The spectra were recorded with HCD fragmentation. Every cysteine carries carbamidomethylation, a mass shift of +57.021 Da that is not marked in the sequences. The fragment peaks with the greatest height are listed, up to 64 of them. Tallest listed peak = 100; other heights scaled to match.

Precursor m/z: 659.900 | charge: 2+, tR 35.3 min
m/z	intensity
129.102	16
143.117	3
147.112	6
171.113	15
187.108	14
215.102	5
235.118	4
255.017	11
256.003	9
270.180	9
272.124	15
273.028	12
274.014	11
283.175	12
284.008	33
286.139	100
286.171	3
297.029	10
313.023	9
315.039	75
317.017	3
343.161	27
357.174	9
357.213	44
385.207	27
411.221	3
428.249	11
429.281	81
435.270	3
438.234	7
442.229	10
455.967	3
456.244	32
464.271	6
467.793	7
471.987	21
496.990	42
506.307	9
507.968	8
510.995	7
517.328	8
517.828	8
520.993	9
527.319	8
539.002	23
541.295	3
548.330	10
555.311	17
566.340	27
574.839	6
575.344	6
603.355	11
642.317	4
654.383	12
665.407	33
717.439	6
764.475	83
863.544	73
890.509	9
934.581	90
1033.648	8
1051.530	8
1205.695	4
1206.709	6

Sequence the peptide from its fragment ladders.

The neutral mass is 1317.785 Da for the 2+ precursor at m/z 659.900.

y series, C-terminal end first, starting from the mass of water plus a proton (19.018):
y1 147.112: +128.094 = K
y(n) 429.281: +282.169 = a gap of unknown composition
y(n) 566.340: +137.059 = H
y(n) 665.407: +99.067 = V
y(n) 764.475: +99.068 = V
y(n) 863.544: +99.069 = V
y(n) 934.581: +71.037 = A
y(n) 1033.648: +99.067 = V
y(n) 1205.695: +172.047 = a gap that could be D + G
Going from the last y ion to the whole peptide (MH+): 113.10 = L/I

b-ion ladder, read starting at the N-terminus, from a single proton (1.007):
b2 171.113: +170.106 = a gap that could be A + V, or G + L/I
b3 286.139: +115.026 = D
b4 385.207: +99.068 = V
b5 456.244: +71.037 = A
b6 555.311: +99.067 = V
b7 654.383: +99.072 = V
b9 890.509: +236.126 = a gap that could be H + V

Joining the ladders at b 171.113 and y 1205.695: 57.01 = G

What the steps support is LGDVAVVVH[282.169 Da]K; they leave the rest open. I and L are not distinguished.

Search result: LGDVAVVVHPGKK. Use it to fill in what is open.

Gap 282.169 -> PGK (282.169)
Its calculated mass is 1317.777 Da, and the precursor gives 1317.785.

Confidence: highly likely
Interpreted peaks:
ion	m/z
y1	147.112
y4	429.281
y5	566.340
y6	665.407
y7	764.475
y8	863.544
y9	934.581
y9++	467.793
y10	1033.648
y10++	517.328
y11++	574.839
y12	1205.695
y12++	603.355
b2	171.113
b3	286.139
b4	385.207
b5	456.244
b6	555.311
b7	654.383
b9	890.509
y1-H2O	129.102
b5-H2O	438.234
a2	143.117
a4	357.213
a5	428.249
a6	527.319
internal DV-CO	187.108
internal DV	215.102
internal HP	235.118
internal VAV	270.180
internal GDV	272.124
internal PGK	283.175
internal GDVA	343.161
internal VVVH	435.270
y10++ isotope	517.828
y11++ isotope	575.344